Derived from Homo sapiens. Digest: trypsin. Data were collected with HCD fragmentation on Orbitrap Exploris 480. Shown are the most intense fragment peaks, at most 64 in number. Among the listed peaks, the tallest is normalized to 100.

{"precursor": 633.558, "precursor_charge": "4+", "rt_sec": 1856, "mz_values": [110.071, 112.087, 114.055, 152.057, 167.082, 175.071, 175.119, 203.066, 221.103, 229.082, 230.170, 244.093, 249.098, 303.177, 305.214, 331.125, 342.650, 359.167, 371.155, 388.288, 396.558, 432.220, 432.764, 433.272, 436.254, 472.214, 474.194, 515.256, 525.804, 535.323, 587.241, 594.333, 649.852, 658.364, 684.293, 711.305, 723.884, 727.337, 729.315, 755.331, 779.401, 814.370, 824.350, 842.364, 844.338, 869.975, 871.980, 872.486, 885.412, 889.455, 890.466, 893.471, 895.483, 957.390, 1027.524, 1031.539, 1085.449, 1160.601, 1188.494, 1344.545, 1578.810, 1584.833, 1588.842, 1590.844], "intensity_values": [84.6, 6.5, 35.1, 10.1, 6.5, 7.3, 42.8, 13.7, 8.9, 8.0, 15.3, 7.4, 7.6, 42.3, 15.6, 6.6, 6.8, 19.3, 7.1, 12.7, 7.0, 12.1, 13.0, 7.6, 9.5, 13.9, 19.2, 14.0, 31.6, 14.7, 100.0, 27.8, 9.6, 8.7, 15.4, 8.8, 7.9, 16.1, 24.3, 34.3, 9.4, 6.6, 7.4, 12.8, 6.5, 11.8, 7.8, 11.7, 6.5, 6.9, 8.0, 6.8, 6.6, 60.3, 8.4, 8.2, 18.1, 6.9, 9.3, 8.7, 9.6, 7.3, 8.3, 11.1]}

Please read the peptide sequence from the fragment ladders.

The precursor has m/z 633.558 and charge 4+, which gives a neutral mass of 2530.203 Da.

Reading from the C-terminal end, the y series starts at water plus a proton (19.018):
y1 175.119: +156.101 = R
y2 303.177: +128.058 = Q
y3 432.220: +129.043 = E
Beyond the last y ion, up to the whole peptide (MH+): 2098.99 = a gap of unknown composition

b ions in order from the N-terminus, measured from a proton (1.007):
b1 114.055: +113.048 = A with the terminal +42.01
b2 229.082: +115.027 = D
b4 472.214: +243.132 = possibly R + S (order not shown)
b5 587.241: +115.027 = D
b6 684.293: +97.052 = P
b7 755.331: +71.038 = A
b8 842.364: +87.033 = S
b9 957.390: +115.026 = D
b10 1085.449: +128.059 = Q
b12 1344.545: +259.096 = possibly C + R, or M + Q (order not shown)

b 1344.545 plus y 432.220 differs from the neutral mass plus two protons by 755.45 = a gap of unknown composition

That gives (+42.01)-AD{243.132}DPASDQ{259.096}{755.45}EQR; these steps do not settle the rest.

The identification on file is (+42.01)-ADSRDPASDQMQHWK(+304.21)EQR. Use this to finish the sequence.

243.132: SR, 243.133 by calculation
259.096: MQ, 259.099 by calculation
755.45: HWK(+304.21), 755.440 by calculation
Calculated mass 2530.194 Da; observed 2530.203 Da.

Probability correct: 0.99
Ion assignments: 110.071 -> immonium H | 112.087 -> immonium R-NH3 | 114.055 -> b1 | 175.071 -> int. DS-CO | 175.119 -> y1 | 203.066 -> int. DS | 229.082 -> b2 | 244.093 -> int. DQ | 303.177 -> y2 | 305.214 -> whole tag | 331.125 -> int. SDQ | 342.650 -> b6++ | 359.167 -> int. DSR | 371.155 -> int. DPAS | 396.558 -> y6+++ | 432.220 -> y3 | 432.764 -> y4++ | 472.214 -> b4 | 474.194 -> int. DSRD | 525.804 -> y5++ | 587.241 -> b5 | 594.333 -> y6++ | 649.852 -> y7-NH3++ | 658.364 -> y7++ | 684.293 -> b6 | 723.884 -> y8++ | 727.337 -> a7 | 755.331 -> b7 | 779.401 -> y9-NH3++ | 814.370 -> a8 | 824.350 -> b8-H2O | 842.364 -> b8 | 957.390 -> b9 | 1085.449 -> b10 | 1344.545 -> b12